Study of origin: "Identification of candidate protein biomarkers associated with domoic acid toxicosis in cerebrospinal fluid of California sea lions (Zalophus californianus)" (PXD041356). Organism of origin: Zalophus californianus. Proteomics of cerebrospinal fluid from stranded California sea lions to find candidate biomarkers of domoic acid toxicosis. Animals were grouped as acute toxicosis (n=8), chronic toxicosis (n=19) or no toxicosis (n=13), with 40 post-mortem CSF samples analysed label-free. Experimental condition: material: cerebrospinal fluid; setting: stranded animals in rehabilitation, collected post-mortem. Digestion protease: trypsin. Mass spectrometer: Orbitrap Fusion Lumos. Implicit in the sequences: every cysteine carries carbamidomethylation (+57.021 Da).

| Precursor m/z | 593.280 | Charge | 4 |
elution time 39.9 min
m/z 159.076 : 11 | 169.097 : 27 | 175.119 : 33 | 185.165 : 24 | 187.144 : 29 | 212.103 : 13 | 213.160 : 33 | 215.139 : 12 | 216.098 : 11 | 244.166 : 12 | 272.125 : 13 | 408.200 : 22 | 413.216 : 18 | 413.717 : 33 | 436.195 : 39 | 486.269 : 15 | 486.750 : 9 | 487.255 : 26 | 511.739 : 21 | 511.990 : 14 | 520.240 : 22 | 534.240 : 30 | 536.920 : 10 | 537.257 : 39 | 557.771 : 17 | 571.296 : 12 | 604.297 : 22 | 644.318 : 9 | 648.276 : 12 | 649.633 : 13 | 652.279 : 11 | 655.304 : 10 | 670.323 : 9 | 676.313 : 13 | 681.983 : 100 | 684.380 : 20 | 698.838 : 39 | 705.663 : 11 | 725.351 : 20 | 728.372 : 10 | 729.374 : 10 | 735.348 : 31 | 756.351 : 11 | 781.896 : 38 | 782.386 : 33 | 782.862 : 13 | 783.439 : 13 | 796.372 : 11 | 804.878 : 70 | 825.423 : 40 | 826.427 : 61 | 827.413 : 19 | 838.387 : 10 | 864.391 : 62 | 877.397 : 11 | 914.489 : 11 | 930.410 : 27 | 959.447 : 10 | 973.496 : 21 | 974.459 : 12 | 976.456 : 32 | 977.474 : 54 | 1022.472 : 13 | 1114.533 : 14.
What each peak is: y1 (175.12) | y6 (735.35) | y7 (864.39) | y8 (977.47) | y9 (1114.53) | y9(2+) (557.77) | y12(2+) (670.32) | y13(2+) (698.84) | y14(2+) (756.35) | y15(2+) (804.88) | y15(3+) (536.92) | y19(3+) (649.63) | y20(2+) (1022.47) | y20(3+) (681.98) | y21(3+) (705.66) | b2 (159.08) | y15-17(2+) (796.37) | GPG internal (212.10) | PGSGH internal (436.20)
Ranked matches:
* ASPAPGSGHPDGPGAHLEMNSLDR, probability 99%
Modifications: none | Molecular formula: C98H152N32O35S | Explained intensity: 38% | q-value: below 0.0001 | Source protein: Mitochondrial import receptor subunit TOM70 (TOMM70, A0A6J2CCY7)